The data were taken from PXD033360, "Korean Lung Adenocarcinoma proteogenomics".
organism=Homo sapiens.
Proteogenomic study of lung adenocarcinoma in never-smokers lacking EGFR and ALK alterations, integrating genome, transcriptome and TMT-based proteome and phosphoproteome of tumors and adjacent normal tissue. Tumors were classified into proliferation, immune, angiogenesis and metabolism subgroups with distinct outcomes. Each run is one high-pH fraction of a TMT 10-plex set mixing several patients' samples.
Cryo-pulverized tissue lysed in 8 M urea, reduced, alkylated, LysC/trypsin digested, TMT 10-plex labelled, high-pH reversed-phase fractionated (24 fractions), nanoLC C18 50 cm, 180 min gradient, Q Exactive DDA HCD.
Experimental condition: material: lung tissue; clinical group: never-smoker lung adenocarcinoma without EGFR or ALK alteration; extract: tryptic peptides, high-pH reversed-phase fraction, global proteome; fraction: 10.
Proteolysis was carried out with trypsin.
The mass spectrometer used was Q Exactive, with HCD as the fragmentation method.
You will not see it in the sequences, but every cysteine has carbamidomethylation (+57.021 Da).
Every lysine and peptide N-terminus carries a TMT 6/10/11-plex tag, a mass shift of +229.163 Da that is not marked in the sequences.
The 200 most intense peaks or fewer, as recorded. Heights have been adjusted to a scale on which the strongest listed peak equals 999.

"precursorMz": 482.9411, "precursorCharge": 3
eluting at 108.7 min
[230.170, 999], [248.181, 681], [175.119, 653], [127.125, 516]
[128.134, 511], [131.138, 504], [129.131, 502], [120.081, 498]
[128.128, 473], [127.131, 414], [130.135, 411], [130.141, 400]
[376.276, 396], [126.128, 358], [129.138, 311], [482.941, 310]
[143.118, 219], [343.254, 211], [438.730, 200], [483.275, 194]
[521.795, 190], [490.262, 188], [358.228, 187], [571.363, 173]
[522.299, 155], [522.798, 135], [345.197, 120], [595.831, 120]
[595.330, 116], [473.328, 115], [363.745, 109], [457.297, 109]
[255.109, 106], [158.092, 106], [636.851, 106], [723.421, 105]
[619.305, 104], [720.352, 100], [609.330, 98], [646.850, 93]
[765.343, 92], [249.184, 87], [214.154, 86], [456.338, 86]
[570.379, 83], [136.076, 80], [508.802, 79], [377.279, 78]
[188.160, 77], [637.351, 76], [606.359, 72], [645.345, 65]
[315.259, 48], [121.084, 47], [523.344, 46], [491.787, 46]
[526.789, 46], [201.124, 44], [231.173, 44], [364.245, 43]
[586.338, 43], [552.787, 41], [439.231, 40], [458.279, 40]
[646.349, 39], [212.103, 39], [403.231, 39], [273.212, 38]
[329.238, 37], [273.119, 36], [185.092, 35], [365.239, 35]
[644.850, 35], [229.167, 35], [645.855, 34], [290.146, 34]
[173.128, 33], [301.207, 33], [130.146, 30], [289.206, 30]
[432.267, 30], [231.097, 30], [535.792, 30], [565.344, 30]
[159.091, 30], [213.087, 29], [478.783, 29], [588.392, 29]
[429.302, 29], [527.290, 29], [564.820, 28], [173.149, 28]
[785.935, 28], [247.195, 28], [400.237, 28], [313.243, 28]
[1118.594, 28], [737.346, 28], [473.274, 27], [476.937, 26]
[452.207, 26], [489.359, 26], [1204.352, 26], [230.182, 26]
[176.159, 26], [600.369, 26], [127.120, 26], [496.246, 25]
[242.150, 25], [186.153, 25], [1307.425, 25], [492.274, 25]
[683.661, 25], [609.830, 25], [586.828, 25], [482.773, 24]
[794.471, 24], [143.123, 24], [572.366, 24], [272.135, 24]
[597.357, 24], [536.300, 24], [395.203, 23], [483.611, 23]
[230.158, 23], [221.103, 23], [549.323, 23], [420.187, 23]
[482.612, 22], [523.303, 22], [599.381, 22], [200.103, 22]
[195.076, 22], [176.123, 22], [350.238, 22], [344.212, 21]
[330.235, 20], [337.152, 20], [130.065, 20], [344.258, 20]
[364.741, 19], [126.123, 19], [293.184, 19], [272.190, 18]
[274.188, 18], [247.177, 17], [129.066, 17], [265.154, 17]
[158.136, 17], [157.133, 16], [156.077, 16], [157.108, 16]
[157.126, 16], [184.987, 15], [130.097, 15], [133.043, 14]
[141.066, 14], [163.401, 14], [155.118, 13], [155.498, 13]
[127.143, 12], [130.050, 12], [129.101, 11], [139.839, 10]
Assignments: 175.119 = y(1) | 290.146 = y(2) | 403.231 = y(3) | 490.262 = y(4) | 619.305 = y(5) | 720.352 = y(6) | 438.730 = y(7)^2 | 496.246 = y(8)^2 | 552.787 = y(9)^2 | 343.254 = b(1) | 456.338 = b(2) | 571.363 = b(3) | 636.851 = b(9)^2 | 157.108 = y(1)-H2O | 158.092 = y(1)-NH3 | 272.135 = y(2)-H2O | 273.119 = y(2)-NH3 | 315.259 = a(1) | 476.937 = p-H2O^3 | 482.941 = p^3 | 230.170 = tag ion | 126.123 = reporter | 126.128 = reporter | 127.120 = reporter | 127.125 = reporter | 127.131 = reporter | 128.128 = reporter | 128.134 = reporter | 129.131 = reporter | 129.138 = reporter | 130.135 = reporter | 130.141 = reporter | 130.146 = reporter | 131.138 = reporter | 176.123 = y(1) isotope | 231.173 = tag ion isotope | 344.258 = b(1) isotope | 439.231 = y(7)^2 isotope | 483.275 = p^3 isotope | 483.611 = p^3 2nd isotope | 572.366 = b(3) isotope | 637.351 = b(9)^2 isotope
Top candidate: LIDRTESLN[Deamidated]R
Est. probability: 0.99
Monoisotopic mass: 1445.8041 Da
Share of listed intensity explained: 55%
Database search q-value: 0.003
Observed mass: 1445.801 Da